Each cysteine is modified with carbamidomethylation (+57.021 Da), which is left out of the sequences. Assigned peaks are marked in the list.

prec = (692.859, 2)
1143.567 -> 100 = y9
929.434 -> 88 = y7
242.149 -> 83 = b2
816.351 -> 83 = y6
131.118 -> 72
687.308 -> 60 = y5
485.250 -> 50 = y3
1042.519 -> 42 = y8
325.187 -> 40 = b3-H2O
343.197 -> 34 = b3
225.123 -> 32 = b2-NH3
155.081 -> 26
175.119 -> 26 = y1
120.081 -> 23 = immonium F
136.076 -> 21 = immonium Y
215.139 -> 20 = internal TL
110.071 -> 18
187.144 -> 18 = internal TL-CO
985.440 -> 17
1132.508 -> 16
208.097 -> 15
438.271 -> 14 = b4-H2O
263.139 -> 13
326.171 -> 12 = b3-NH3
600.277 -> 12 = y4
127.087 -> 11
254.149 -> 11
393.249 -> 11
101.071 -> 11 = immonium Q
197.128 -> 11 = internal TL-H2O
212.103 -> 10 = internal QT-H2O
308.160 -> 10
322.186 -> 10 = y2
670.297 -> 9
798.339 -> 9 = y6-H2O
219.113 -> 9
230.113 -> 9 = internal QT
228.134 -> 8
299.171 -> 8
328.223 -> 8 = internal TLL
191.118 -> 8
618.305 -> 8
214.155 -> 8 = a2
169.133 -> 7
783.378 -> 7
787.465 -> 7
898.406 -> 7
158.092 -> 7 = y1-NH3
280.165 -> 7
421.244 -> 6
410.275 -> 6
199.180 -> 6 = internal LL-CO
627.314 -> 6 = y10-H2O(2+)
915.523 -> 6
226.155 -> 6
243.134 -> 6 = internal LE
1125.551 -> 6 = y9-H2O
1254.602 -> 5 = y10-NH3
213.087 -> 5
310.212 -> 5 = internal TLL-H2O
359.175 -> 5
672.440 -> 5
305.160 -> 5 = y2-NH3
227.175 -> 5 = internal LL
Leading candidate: LQTLLESDYFR
Probability correct: 0.99
Modified residues: none
Elemental formula: C63H97N15O20
Theoretical neutral mass: 1383.7034 Da
Share of listed intensity explained: 72%
Bond coverage: 9 of 10
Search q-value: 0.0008
Protein match: ERO1-like protein alpha (ero1a, A0A8C4HE41)
Position in protein: 51-61
Organism: Dicentrarchus labrax
Measured neutral mass: 1383.703 Da

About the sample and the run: The sample was prepared from Dicentrarchus labrax. The proteins were cleaved with trypsin. The instrument in this experiment was Q Exactive.